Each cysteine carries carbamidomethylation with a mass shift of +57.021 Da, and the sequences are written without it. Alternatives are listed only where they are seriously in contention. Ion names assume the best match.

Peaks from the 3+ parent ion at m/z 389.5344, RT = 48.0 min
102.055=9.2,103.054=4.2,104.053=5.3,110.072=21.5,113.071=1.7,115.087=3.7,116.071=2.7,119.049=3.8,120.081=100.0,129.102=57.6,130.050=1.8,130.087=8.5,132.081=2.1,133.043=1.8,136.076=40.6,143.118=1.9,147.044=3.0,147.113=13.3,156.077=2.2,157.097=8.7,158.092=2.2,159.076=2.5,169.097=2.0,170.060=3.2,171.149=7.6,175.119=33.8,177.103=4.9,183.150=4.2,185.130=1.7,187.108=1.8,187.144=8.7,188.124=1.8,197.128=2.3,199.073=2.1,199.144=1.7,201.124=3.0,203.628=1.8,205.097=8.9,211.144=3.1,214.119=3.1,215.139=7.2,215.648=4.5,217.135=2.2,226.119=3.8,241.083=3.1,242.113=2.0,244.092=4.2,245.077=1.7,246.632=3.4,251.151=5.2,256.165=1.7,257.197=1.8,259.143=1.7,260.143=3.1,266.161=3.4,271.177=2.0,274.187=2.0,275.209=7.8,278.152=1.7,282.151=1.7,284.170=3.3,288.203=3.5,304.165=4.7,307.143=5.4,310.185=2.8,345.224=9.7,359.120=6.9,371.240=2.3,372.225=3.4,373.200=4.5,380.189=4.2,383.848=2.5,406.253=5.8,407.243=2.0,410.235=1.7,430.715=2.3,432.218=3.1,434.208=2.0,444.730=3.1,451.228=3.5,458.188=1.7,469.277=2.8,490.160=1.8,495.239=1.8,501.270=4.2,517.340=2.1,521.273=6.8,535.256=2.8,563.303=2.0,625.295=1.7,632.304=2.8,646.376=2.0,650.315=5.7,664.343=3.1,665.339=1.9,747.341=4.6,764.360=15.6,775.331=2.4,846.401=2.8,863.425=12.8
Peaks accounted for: {"147.113": "y(1)+ +K", "275.209": "y(2)+ +K", "203.628": "y(3)++ +M", "521.273": "y(4)+ +D", "650.315": "y(5)+ +E", "764.360": "y(6)+ +N", "863.425": "y(7)+ +V", "432.218": "y(7)++", "205.097": "b(2)+ +FG", "304.165": "b(3)+ +V", "129.102": "y(1)-H2O+", "130.087": "y(1)-NH3+", "257.197": "y(2)-H2O+", "632.304": "y(5)-H2O+", "846.401": "y(7)-NH3+", "177.103": "a(2)+", "256.165": "int(GVV)", "359.120": "int(NED)", "458.188": "int(VNED)", "490.160": "int(NEDM)", "102.055": "imm E", "104.053": "imm M", "120.081": "imm F"}
Sequence: FGVVNEDMKK
Assignment confidence: confident, 99%
Modifications: none; Molecular formula: C51H83N13O16S; Precursor mass error: +1.0 ppm; Bonds covered: 8 of 9; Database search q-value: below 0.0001; Observed mass: 1165.581 Da; Order not fixed by the main ion series: F1-G2

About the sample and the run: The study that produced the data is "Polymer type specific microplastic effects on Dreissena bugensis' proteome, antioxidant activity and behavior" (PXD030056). Sample origin: Dreissena rostriformis bugensis. The sample: material: digestive gland. Proteolytic enzyme: trypsin. The measurements were made on Q Exactive HF-X.